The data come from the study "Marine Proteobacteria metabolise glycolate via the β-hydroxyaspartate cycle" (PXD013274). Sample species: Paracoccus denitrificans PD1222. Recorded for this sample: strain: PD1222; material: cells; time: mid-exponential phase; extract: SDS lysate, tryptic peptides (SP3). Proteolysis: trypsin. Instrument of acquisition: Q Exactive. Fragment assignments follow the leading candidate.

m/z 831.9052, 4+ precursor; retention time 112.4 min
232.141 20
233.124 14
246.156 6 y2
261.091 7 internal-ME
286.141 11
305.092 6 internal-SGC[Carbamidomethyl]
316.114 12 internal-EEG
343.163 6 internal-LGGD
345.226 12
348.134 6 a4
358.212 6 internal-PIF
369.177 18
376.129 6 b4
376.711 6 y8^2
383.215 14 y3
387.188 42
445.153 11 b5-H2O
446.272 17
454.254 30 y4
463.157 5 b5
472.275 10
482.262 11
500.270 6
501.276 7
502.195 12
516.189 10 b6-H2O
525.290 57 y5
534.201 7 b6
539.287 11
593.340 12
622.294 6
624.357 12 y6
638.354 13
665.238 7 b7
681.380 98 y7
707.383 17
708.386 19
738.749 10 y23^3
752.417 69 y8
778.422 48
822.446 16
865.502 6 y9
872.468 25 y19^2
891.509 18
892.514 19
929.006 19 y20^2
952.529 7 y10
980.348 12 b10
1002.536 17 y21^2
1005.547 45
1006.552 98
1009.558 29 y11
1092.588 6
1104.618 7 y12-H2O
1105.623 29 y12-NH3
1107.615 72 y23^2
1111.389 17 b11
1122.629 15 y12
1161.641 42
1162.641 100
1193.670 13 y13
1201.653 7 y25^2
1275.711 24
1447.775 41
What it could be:
1) ASGC[Carbamidomethyl]SAMEEGMPIFLGGDHALALGSLAGVAAHAR: confident, 99%
PTMs: carbamidomethylation on C4 | Monoisotopic mass: 3323.5849 Da | Error: +2.0 ppm | Share of listed intensity explained: 48% | Cleavages seen: 22 of 33 | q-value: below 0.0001 | Source protein: Arginase (Pden_2047, A1B3P5) | Organism: Paracoccus denitrificans | Stretches of unproven order: A1-C4, P12-I13, G16-L21, A33-R34